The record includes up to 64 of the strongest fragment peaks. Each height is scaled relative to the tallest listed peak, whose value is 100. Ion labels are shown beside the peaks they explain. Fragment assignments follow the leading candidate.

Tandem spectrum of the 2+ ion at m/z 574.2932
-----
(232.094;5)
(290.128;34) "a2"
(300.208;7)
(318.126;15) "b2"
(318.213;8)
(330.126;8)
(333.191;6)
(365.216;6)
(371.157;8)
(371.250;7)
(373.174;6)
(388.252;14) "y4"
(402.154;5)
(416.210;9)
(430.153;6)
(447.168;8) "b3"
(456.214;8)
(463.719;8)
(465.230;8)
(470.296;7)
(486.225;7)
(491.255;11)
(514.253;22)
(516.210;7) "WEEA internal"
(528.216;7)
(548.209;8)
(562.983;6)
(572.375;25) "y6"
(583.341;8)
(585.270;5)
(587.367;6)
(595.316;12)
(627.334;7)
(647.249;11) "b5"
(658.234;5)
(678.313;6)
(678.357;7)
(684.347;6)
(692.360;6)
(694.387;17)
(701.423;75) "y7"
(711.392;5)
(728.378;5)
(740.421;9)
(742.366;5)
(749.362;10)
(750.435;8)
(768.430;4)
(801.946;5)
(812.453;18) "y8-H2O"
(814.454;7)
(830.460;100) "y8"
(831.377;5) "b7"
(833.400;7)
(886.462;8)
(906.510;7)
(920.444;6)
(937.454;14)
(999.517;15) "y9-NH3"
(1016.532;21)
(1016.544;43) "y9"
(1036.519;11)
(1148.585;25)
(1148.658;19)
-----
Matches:
1) MWEEAIALGK 99%
Modifications: none
Calculated monoisotopic mass: 1146.5743 Da
Error: -2.2 ppm
Cleavages seen: 7 of 9
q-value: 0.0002
Species: Homo sapiens
Neutral mass: 1146.572 Da

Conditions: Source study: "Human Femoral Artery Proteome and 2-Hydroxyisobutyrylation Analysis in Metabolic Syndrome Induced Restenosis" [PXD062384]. This sample is of Homo sapiens origin. Proteolysis: trypsin. Tandem mass spectra were obtained on timsTOF Pro. Fragment m/z values are singly charged equivalents where a charge could be assigned, and as recorded otherwise.